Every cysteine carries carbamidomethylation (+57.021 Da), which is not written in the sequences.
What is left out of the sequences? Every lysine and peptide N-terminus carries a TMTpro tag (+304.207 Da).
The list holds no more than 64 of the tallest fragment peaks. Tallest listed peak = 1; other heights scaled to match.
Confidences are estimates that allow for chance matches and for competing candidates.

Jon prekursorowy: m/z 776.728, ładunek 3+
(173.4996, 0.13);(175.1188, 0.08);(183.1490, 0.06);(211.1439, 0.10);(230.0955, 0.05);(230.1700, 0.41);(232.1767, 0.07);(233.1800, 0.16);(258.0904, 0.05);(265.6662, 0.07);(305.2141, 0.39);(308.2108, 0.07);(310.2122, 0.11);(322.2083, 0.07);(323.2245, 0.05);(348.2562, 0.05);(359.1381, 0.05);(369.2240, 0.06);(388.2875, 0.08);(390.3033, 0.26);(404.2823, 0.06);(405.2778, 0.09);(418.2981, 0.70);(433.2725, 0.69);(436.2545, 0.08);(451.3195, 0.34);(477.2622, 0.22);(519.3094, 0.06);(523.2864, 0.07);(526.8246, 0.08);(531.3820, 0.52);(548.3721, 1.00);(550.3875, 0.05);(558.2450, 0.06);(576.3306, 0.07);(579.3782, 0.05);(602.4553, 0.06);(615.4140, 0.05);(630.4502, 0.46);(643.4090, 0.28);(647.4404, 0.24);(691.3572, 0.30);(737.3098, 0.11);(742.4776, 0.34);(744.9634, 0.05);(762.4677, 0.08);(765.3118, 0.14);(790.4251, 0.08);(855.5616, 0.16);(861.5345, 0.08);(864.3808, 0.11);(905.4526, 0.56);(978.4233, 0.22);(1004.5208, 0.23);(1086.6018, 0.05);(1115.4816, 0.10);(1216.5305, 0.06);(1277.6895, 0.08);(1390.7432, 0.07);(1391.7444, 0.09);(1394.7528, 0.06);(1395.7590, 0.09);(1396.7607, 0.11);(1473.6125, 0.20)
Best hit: QPLVLPCTHNVCQACAR
Estimated probability: 99%
Molecular formula: C91[13C]7H163N29[15N]2O28S3
Protein: Tripartite motif-containing protein 46 (Trim46, A0A0G2JXN2)
Organism: Rattus norvegicus
Observed mass: 2327.162 Da
Stretches of unproven order: P2-L3, P6-C7, C12-A16
Annotation: 175.12 y1, 305.21 intact tag, 310.21 internal PLV, 359.14 internal PCT, 405.28 a1, 433.27 b1, 558.25 y9^2, 615.41 a3, 643.41 b3, 737.31 y12^2, 742.48 b4, 765.31 y6, 855.56 b5, 864.38 y7, 978.42 y8, 1115.48 y9, 1216.53 y10, 1473.61 y12

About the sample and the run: Organism of origin: Rattus norvegicus. Conditions of this sample: material: whole brain. Digestion enzyme: trypsin. Peptides were fragmented with HCD and the spectra were recorded on Orbitrap Fusion.